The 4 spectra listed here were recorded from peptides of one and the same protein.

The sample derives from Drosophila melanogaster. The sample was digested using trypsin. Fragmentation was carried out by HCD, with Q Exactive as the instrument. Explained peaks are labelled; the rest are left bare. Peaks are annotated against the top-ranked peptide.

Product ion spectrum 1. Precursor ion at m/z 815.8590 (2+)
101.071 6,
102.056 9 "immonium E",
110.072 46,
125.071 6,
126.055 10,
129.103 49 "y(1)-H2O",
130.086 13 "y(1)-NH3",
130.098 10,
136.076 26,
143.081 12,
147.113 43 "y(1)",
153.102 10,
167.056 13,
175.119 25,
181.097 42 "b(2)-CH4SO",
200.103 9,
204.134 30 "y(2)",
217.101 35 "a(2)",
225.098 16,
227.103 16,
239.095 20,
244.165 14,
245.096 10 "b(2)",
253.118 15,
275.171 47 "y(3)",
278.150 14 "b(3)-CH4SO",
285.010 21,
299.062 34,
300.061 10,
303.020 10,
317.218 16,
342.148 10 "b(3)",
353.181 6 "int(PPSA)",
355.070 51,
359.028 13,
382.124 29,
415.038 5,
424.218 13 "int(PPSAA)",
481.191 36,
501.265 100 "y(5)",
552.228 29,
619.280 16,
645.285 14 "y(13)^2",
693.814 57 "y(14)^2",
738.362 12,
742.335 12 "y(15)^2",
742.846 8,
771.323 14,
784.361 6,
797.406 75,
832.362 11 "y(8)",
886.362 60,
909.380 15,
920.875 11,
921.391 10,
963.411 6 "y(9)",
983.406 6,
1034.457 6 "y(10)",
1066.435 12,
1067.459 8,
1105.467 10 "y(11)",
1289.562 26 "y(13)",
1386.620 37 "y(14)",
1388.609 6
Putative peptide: M[Oxidation]PPPSAAMTDDPEAGK, probability 99%

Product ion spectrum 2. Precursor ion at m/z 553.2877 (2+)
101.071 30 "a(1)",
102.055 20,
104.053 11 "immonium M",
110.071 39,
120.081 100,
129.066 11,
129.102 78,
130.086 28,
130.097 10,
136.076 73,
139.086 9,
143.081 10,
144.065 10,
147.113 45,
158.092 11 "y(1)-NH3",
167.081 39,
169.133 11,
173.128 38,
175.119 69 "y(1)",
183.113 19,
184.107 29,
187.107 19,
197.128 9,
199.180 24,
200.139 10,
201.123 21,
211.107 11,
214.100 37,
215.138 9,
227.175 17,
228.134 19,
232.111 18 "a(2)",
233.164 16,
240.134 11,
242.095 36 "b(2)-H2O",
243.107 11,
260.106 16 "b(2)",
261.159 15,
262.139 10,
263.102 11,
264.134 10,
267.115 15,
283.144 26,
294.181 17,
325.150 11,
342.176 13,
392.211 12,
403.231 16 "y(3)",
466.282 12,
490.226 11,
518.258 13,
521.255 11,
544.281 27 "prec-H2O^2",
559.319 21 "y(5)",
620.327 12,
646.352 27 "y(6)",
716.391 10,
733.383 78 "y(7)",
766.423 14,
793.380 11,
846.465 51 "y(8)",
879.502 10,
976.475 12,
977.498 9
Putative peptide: QMISSGVLDR, probability 99%

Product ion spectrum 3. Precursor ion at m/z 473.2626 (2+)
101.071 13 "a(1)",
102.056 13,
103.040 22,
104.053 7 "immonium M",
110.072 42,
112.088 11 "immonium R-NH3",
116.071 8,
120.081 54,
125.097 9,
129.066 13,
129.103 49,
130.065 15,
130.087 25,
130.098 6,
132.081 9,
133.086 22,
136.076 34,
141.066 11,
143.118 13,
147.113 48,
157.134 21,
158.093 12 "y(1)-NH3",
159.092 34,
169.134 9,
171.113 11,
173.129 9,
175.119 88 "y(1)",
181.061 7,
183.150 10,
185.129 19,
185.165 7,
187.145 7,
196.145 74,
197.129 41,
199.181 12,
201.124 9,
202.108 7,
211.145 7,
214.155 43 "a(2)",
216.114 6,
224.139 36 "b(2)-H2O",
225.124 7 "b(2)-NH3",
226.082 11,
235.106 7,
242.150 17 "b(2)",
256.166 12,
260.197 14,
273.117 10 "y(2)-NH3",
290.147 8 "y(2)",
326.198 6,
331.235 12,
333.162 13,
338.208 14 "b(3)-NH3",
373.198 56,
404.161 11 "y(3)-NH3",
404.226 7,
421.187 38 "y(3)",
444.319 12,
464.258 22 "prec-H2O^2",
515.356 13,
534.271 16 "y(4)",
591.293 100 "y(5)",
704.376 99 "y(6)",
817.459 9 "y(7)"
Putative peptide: QLLGIMDR, probability 99%

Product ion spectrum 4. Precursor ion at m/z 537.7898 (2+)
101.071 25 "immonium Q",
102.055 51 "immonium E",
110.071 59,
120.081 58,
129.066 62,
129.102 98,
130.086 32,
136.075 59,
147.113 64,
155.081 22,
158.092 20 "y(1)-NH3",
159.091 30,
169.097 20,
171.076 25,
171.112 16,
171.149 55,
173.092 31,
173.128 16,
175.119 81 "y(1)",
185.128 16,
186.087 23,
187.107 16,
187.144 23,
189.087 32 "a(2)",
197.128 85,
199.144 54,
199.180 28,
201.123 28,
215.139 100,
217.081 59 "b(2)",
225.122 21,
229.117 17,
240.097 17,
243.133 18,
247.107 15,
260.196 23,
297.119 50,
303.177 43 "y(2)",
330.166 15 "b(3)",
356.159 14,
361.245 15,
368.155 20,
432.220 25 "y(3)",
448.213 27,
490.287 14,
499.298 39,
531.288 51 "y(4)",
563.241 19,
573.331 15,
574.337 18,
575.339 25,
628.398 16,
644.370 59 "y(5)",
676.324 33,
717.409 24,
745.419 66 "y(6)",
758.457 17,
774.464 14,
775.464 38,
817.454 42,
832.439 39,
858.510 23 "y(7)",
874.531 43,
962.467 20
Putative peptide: TDLTLVEQR, probability 90%

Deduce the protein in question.
ATP-dependent RNA helicase DHX8 (pea, A1Z9L3).

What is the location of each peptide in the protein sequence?
MPPPSAAMTDDPEAGK (271-286), QMISSGVLDR (426-435), TDLTLVEQR (575-583), QLLGIMDR (1102-1109).

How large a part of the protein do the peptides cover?
That is 43 of 1242 residues, so 3%.